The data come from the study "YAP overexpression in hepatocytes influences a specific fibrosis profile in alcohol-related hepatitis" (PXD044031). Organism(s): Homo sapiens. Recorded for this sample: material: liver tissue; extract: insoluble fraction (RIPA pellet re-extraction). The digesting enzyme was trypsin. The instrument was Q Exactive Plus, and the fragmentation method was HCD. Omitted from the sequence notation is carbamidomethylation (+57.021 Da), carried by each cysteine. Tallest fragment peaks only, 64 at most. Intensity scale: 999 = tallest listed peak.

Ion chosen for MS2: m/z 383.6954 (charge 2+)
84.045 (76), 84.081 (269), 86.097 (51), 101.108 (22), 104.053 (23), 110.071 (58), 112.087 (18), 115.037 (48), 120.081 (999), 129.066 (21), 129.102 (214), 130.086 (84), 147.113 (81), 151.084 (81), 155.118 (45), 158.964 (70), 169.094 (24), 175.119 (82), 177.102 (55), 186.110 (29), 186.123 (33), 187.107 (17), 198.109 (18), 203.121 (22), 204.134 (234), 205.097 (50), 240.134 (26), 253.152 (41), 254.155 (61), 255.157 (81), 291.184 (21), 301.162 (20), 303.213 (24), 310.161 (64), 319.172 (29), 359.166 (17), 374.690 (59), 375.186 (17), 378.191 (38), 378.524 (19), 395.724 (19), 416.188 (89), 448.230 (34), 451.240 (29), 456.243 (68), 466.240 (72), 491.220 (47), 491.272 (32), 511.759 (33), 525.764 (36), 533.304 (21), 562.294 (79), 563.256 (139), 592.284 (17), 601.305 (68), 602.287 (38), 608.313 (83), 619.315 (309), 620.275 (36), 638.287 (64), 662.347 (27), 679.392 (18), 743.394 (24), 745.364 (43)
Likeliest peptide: FGSRN[+0.9840]GK (very high, 98%)
Molecular formula: C32H51N11O11; Cleavages seen: 5 of 6; Organism: Homo sapiens
Fragment annotation:
| m/z | ion |
|---|---|
| 147.113 | y1 |
| 204.134 | y2 |
| 562.294 | y5 |
| 619.315 | y6 |
| 310.161 | y6²⁺ |
| 205.097 | b2 |
| 448.230 | b4 |
| 563.256 | b5 |
| 620.275 | b6 |
| 129.102 | y1-H2O |
| 130.086 | y1-NH3 |
| 186.123 | y2-H2O |
| 187.107 | y2-NH3 |
| 601.305 | y6-H2O |
| 602.287 | y6-NH3 |
| 177.102 | a2 |
| 592.284 | a6 |
| 374.690 | precursor-H2O²⁺ |
| 375.186 | precursor-NH3²⁺ |
| 301.162 | internal GSR |
| 359.166 | internal SRN[+0.9840] |
| 416.188 | internal GSRN[+0.9840] |
| 84.081 | Imm-K-NH3 |
| 101.108 | Imm-K |
| 112.087 | Imm-R-NH3 |
| 120.081 | Imm-F |